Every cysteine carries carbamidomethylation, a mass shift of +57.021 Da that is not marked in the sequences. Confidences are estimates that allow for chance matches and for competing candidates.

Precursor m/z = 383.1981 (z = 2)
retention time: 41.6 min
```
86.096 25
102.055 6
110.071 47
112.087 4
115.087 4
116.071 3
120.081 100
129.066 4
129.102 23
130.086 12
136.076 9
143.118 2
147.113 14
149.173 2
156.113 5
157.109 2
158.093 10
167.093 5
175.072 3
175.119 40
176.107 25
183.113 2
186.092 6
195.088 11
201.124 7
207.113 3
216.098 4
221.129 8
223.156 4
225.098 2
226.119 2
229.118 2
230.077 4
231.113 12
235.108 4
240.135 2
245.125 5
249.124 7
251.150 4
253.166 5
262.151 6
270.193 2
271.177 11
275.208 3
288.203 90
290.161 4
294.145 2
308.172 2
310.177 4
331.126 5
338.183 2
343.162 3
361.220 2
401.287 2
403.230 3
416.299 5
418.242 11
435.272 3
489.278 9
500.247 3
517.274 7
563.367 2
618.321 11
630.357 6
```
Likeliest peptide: EFAGVSR (98%)
PTMs: none
Elemental formula: C33H52N10O11
Monoisotopic mass: 764.3817 Da
Precursor error: -0.1 ppm
Bonds covered: 5 of 6
Protein match: TonB-dependent receptor plug domain protein (HMPREF0397_0113, D5RA78)
Residues: 544-550
Precursor neutral mass: 764.382 Da
Residues the ladder does not order: E1-F2
Peaks accounted for:
- 120.081: immonium F
- 175.119: y1
- 418.242: y4
- 158.093: y1-NH3
- 489.278: y5
- 249.124: a2
- 102.055: a1
- 262.151: y2
- 245.125: y2-NH3
- 112.087: immonium R-NH3
- 361.220: y3
- 157.109: y1-H2O

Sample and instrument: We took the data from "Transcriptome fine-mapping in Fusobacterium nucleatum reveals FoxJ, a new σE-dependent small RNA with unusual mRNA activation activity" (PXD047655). The origin of the sample is Fusobacterium nucleatum subsp. nucleatum ATCC 23726. Experimental condition: strain: ATCC 23726; material: cells; genome: NZ_CP028109.1. The sample was digested using trypsin. Instrument used: Orbitrap Fusion. Fragmentation used: HCD.